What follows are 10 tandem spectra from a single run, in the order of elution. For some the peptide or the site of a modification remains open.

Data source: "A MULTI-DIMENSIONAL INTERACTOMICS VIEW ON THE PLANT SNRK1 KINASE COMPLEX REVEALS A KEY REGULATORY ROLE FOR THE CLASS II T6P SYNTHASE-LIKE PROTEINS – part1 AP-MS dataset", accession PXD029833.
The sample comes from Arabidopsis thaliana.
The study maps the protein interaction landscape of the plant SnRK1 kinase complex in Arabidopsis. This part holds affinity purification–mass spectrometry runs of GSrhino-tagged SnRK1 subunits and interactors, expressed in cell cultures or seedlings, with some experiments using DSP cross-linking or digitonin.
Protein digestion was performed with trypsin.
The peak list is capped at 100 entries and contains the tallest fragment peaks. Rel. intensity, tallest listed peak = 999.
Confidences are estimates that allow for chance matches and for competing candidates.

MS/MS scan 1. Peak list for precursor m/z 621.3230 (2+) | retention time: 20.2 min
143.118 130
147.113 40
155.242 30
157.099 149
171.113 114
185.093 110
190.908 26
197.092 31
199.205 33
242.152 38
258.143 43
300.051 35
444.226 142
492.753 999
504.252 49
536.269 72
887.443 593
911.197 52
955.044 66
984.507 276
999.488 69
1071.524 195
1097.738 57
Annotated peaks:
  143.118 a2+
  147.113 y1+
  171.113 b2+
  185.093 int SP
  258.143 b3+
  444.226 y8++
  492.753 y9++
  536.269 y10++
  887.443 y8+
  984.507 y9+
  1071.524 y10+
Best candidate: AVSPPDTVEQAK, probability 85% / none of these, probability 15%
Formula: C53H88N14O20; Calculated monoisotopic mass: 1240.6299 Da; Specificity: one end was not made by the enzyme

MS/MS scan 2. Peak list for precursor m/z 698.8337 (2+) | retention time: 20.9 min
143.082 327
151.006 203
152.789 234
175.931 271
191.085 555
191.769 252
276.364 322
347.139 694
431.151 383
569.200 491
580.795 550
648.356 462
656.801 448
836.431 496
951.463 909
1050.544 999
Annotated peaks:
  191.085 a2+
  347.139 b3+
  580.795 y11-H2O++
  648.356 y6+
  836.431 y8+
  951.463 y9+
Best candidate: SMQVDSTATTVEK, probability 90%
Formula: C56H97N15O24S; Calculated monoisotopic mass: 1395.6552 Da; Specificity: one end was not made by the enzyme

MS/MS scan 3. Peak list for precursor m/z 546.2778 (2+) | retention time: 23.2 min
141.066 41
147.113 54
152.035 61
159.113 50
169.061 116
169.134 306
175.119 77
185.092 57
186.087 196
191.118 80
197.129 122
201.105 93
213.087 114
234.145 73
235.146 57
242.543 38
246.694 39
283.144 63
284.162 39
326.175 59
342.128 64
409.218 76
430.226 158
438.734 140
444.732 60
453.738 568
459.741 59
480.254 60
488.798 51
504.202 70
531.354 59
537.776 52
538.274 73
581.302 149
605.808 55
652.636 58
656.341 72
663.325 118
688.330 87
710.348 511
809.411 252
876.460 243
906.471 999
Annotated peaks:
  169.061 b2-NH3+
  169.134 int PV-CO
  175.119 y1+
  186.087 b2+
  197.129 int PV
  283.144 b3+
  409.218 y3+
  444.732 y8-H2O++
  453.738 y8++
  480.254 y4+
  581.302 y5+
  710.348 y6+
  809.411 y7+
  906.471 y8+
Best candidate: GQPVETAFSR, probability 99%
Formula: C47H74N14O16; Calculated monoisotopic mass: 1090.5407 Da; Specificity: one end was not made by the enzyme

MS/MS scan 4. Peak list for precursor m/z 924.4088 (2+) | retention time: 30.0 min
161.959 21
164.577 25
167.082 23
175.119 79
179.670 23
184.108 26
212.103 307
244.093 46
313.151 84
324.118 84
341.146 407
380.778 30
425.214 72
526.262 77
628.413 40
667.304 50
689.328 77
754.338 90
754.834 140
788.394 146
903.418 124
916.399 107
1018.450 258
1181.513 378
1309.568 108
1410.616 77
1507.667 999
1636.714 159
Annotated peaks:
  175.119 y1+
  184.108 a2+
  212.103 b2+
  244.093 int NE
  313.151 a3+
  324.118 b3-NH3+
  341.146 b3+
  425.214 y3+
  526.262 y4+
  667.304 b6+
  689.328 y5+
  754.338 y12++
  754.834 y12++ M+1
  788.394 y6+
  903.418 y7+
  1018.450 y8+
  1181.513 y9+
  1309.568 y10+
  1410.616 y11+
  1507.667 y12+
  1636.714 y13+
Best candidate: PNEPTQYDDVYTSYR, probability 99%
Formula: C81H114N20O30; Calculated monoisotopic mass: 1846.8010 Da; From protein: SUPPRESSOR-OF-WHITE-APRICOT/SURP RNA-binding domain containing protein 1 (SWAP1, O49570); Location: 618-632; Taxon: Arabidopsis thaliana; Specificity: one end was not made by the enzyme

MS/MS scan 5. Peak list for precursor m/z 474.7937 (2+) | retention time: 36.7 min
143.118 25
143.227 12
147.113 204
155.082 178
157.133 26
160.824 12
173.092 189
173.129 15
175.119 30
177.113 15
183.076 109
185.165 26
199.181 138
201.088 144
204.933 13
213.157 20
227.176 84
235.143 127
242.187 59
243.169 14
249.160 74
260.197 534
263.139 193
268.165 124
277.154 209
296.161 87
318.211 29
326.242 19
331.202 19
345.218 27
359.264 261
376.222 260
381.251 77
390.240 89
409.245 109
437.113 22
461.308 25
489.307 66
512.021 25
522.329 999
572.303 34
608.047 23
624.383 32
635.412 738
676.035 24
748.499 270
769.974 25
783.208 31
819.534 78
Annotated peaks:
  147.113 y1+
  173.092 a2+
  183.076 b2-H2O+
  199.181 int II-CO
  201.088 b2+
  227.176 int II
  235.143 int YV-CO
  242.187 y2-H2O+
  243.169 y2-NH3+
  249.160 int IY-CO
  260.197 y2+
  263.139 int YV
  277.154 int IY
  296.161 b3-H2O+
  318.211 y5++
  359.264 y3+
  376.222 int IYV
  390.240 int IIY
  409.245 b4-H2O+
  489.307 int IIYV
  522.329 y4+
  572.303 b5-H2O+
  635.412 y5+
  748.499 y6+
  819.534 y7+
Best candidate: EAIIYVLK, probability 99%
Formula: C46H77N9O12; Calculated monoisotopic mass: 947.5692 Da; Specificity: one end was not made by the enzyme

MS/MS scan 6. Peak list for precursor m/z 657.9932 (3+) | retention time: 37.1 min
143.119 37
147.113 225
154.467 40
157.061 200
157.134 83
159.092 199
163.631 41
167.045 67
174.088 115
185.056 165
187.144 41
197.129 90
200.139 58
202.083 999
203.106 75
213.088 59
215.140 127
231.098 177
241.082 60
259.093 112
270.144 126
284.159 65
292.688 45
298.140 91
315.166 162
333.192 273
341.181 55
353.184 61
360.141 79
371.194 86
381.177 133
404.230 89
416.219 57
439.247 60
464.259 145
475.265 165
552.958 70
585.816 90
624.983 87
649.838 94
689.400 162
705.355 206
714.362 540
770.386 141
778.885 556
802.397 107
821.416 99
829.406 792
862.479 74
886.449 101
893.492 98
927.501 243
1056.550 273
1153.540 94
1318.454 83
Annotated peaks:
  147.113 y1+
  159.092 immonium W
  174.088 a2+
  185.056 b2-NH3+
  187.144 int LT-CO
  197.129 int LT-H2O
  202.083 b2+
  213.088 int TE-H2O
  215.140 int LT
  231.098 int TE
  241.082 int EE-H2O
  259.093 int EE
  298.140 b3-NH3+
  315.166 b3+
  333.192 y2+
  360.141 int TEE
  404.230 y3+
  416.219 b4+
  464.259 y8++
  475.265 y4+
  649.838 y11++
  689.400 y6+
  705.355 y12-H2O++
  714.362 y12++
  778.885 y13++
  829.406 y14++
  927.501 y8+
  1056.550 y9+
Best candidate: SNLTEEELETHTIAAWK, probability 99%
Formula: C86H134N22O31; Calculated monoisotopic mass: 1970.9585 Da; Specificity: one end was not made by the enzyme

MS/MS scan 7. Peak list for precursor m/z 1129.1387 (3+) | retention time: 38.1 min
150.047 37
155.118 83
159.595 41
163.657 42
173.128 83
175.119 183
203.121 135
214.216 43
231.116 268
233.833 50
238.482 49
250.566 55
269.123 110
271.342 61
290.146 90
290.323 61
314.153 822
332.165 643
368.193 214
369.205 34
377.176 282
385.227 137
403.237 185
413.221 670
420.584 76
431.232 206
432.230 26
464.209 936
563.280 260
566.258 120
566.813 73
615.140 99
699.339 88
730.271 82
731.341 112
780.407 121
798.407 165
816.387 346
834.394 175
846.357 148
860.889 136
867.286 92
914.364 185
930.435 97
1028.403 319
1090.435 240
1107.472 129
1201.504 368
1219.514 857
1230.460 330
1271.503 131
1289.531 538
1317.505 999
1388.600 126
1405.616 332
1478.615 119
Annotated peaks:
  175.119 y1+
  203.121 a2+
  231.116 b2+
  269.123 int PGN
  290.146 y2+
  314.153 b3-H2O+
  332.165 b3+
  368.193 int VPGN
  377.176 y3+
  403.237 a4+
  413.221 b4-H2O+
  431.232 b4+
  464.209 y4+
  563.280 y5+
  699.339 b7+
  730.271 y6+
  780.407 b8-H2O+
  798.407 b8+
  816.387 y8-H3PO4+
  914.364 y8+
  930.435 y9-H3PO4+
  1028.403 y9+
  1219.514 y12-H3PO4+
  1230.460 y11+
  1317.505 y12+
  1388.600 b13-NH3+
  1405.616 b13+
  1478.615 y28-H3PO4++
Best candidate: VMTVPGNVSEFDEDQAYSVSSDNPSS[Phospho]VSSDR, probability 70% / VMTVPGNVSEFDEDQAYSVSSDNPS[Phospho]SVSSDR, probability 25%
Same sequence; the site is what is uncertain.
From protein: Probable alpha,alpha-trehalose-phosphate synthase [UDP-forming] 7 (TPS7, Q9LMI0); Location: 30-60; Taxon: Arabidopsis thaliana

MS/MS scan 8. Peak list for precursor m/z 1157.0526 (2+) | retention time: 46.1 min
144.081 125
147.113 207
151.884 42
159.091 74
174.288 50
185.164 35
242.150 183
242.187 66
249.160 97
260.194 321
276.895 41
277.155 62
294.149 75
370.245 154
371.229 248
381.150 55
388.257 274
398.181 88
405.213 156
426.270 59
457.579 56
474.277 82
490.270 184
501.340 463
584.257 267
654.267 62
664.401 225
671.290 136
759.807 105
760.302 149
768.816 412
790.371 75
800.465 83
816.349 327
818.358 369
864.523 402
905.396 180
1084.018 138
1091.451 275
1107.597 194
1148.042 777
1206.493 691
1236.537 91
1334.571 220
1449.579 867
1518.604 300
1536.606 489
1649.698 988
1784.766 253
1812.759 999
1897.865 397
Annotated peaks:
  147.113 y1+
  159.091 immonium W
  242.150 int LQ
  242.187 y2-H2O+
  249.160 int LY-CO
  260.194 y2+
  277.155 int LY
  370.245 y3-H2O+
  371.229 y3-NH3+
  381.150 b4-NH3+
  388.257 y3+
  398.181 b4+
  405.213 int YLQ
  501.340 y4+
  584.257 b5+
  654.267 b6-NH3+
  664.401 y5+
  671.290 b6+
  759.807 b13-H2O++
  760.302 b13-NH3++
  768.816 b13++
  816.349 b14-H2O++
  818.358 b7+
  864.523 y7+
  905.396 b8+
  1084.018 b18++
  1091.451 b9+
  1107.597 y9+
  1148.042 precursor-H2O++
  1206.493 b10+
  1334.571 b11+
  1449.579 b12+
  1518.604 b13-H2O+
  1536.606 b13+
  1649.698 b14+
  1784.766 a15+
  1812.759 b15+
Best candidate: RN[Ammonia-loss]GSWSFSWDQDSLYLQLK, probability 70% / none of these, probability 30%

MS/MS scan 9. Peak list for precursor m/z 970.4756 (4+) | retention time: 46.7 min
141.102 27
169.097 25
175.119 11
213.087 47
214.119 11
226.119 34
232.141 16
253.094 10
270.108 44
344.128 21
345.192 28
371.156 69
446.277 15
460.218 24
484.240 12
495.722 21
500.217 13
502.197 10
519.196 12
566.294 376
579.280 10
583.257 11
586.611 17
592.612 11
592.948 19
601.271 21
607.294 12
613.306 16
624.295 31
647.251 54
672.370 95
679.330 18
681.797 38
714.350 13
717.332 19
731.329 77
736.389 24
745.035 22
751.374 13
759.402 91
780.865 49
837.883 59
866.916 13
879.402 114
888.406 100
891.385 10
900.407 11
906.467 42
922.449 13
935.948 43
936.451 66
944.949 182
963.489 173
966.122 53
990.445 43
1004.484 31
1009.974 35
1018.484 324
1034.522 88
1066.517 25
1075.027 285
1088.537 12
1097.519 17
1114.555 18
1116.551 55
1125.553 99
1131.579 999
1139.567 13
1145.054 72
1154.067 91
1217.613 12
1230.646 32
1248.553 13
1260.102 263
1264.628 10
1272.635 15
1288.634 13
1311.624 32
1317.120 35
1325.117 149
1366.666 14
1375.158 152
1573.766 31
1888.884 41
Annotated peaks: none made
Best candidate: unknown

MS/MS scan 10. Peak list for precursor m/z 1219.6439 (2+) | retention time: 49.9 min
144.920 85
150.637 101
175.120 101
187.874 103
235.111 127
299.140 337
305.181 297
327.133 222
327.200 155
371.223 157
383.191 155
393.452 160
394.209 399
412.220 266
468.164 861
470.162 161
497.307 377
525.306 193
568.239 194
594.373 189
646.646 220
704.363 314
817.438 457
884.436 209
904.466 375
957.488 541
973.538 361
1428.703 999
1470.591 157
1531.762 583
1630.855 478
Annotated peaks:
  305.181 y3+
  383.191 int PADV
  394.209 b5-H2O+
  412.220 b5+
  497.307 a6+
  525.306 b6+
  704.363 y7+
  817.438 y8+
  957.488 y19++
  973.538 y10+
  1531.762 y15+
  1630.855 y16+
Best candidate: GLSGPLPADVAMELNGVLGNLN[Deamidated]GTK, probability 75% / GLSGPLPADVAMELNGVLGN[Deamidated]LNGTK, probability 15%
Same sequence; the site is what is uncertain.
From protein: SUPPRESSOR-OF-WHITE-APRICOT/SURP RNA-binding domain containing protein 1 (SWAP1, O49570); Location: 262-286; Taxon: Arabidopsis thaliana